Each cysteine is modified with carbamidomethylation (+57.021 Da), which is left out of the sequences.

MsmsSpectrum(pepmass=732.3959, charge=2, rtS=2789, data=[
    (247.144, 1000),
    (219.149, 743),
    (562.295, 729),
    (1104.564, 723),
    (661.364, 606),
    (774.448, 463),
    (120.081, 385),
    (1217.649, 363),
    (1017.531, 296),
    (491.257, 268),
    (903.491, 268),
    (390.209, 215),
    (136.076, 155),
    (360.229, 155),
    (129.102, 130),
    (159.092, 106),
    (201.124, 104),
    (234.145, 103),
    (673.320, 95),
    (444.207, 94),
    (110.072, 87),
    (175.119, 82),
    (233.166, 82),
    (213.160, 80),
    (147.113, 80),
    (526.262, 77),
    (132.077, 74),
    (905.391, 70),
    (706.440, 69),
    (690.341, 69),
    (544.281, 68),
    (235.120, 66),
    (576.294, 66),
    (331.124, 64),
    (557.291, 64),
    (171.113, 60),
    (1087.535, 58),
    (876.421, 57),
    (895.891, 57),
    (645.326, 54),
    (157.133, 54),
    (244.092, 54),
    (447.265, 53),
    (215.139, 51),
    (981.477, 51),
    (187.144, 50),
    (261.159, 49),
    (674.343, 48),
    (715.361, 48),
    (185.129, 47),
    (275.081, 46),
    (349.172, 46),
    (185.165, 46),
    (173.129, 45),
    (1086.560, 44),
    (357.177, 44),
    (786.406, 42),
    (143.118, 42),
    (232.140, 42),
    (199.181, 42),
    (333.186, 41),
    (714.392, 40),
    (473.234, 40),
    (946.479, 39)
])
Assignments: 247.144 = b2, 219.149 = a2, 562.295 = y6, 1104.564 = y11, 661.364 = y7, 774.448 = y8, 120.081 = immonium F, 1217.649 = y12, 1017.531 = y10, 491.257 = y5, 903.491 = y9, 390.209 = y4, 360.229 = b3, 201.124 = int LS, 673.320 = b6-NH3, 444.207 = int LSNE, 175.119 = y1, 233.166 = int FL-CO, 213.160 = int LV, 690.341 = b6, 544.281 = b5-NH3, 331.124 = int SNE, 171.113 = int VA, 1087.535 = y11-NH3, 244.092 = int NE, 447.265 = b4, 261.159 = int FL, 674.343 = y13-NH3²⁺, 185.165 = int LV-CO, 173.129 = int LS-CO, 1086.560 = y11-H2O, 357.177 = int NEL, 786.406 = b7-NH3, 143.118 = int VA-CO, 232.140 = y2, 333.186 = y3
Best candidate: VFLSNELVATGTGR
Confidence: 0.99
Not ruled out: none close
Chemical formula: C64H106N18O21; Bond coverage: 12 of 13; Protein match: DRBM domain-containing protein (PSYICH_LOCUS886, A0A9P0G787); Protein's organism: Psylliodes chrysocephalus; Measured neutral mass: 1462.777 Da; Residues the ladder does not order: V1-F2

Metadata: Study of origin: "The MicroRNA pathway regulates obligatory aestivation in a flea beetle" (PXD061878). This one is from Psylliodes chrysocephalus. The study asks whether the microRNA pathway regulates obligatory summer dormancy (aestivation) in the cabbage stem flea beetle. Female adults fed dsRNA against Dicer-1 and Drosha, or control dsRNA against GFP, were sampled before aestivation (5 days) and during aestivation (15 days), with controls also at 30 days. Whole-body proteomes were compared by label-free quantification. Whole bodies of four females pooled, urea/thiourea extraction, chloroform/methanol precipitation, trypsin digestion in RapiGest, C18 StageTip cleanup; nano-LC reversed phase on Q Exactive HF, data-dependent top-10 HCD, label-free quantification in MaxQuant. The sample: material: whole body, adult females (pool of 4). The digesting enzyme was trypsin. Fragmentation used: HCD.